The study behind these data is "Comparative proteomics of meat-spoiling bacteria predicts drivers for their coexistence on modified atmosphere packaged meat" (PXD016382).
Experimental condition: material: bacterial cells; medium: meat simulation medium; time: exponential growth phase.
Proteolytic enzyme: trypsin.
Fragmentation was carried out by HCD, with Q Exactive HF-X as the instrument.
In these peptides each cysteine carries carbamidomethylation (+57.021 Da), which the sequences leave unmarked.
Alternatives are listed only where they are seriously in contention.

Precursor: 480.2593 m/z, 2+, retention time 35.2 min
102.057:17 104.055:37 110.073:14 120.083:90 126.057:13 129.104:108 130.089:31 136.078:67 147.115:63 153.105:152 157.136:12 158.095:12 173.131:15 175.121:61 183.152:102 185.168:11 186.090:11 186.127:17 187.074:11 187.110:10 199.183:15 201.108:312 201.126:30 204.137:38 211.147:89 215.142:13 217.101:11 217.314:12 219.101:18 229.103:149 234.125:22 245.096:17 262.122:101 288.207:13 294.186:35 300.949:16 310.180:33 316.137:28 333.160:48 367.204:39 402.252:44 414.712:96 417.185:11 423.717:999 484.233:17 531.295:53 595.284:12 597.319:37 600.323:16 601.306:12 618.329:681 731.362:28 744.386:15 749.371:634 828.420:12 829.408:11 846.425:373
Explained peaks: 175.121 [y1 +R] | 288.207 [y2 +I] | 402.252 [y3 +N] | 531.295 [y4 +E] | 618.329 [y5 +S] | 749.371 [y6 +M] | 846.425 [y7 +P] | 423.717 [y7 2+] | 211.147 [b2 +IP] | 158.095 [y1-NH3] | 600.323 [y5-H2O] | 601.306 [y5-NH3] | 731.362 [y6-H2O] | 828.420 [y7-H2O] | 414.712 [y7-H2O 2+] | 183.152 [a2] | 201.108 [internal PM-CO] | 229.103 [internal PM] | 316.137 [internal PMS] | 102.057 [imm(E)] | 104.055 [imm(M)]
Likeliest peptide: IPMSENIR (0.99)
Mods: none
Monoisotopic mass: 958.4906 Da
Mass error: +14.0 ppm
Backbone bonds with an ion: 7 of 7
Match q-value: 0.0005
Source protein: Putative tRNA (cytidine(34)-2'-O)-methyltransferase (trmL, A0A1D2K9R3)
Protein's organism: Brochothrix thermosphacta
Measured neutral mass: 958.504 Da
Order not fixed by the main ion series: none